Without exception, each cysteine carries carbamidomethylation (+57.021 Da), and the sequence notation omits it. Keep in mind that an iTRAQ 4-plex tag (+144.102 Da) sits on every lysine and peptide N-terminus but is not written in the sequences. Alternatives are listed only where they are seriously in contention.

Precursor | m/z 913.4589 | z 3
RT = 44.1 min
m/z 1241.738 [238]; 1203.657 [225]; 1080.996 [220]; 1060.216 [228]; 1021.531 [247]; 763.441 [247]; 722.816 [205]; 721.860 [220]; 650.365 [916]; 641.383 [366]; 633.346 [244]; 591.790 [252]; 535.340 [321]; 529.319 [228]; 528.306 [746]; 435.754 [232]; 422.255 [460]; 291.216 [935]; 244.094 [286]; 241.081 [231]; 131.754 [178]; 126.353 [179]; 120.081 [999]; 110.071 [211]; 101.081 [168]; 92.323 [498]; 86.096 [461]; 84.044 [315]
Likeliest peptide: FVHLLDQSDQDFQEELDLMK
Confidence: probable, 90%
Modified residues: only the fixed ones
Error: +1.3 ppm
Bonds covered: 9 of 19
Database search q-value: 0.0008
Stretches of unproven order: F1-H3, L5-D11, F12-Q13
Annotation:
291.22 y1
422.26 y2
535.34 y3
650.37 y4
763.44 y5
1021.53 y7
528.31 b3
641.38 b4
721.86 b11++
633.35 y4-NH3
591.79 b9-NH3++
244.09 DQ internal
84.04 Imm-E-H2O
86.10 Imm-L/I
110.07 Imm-H
120.08 Imm-F

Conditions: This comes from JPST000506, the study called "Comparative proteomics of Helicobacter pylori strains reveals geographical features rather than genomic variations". Proteins were proteolysed with trypsin.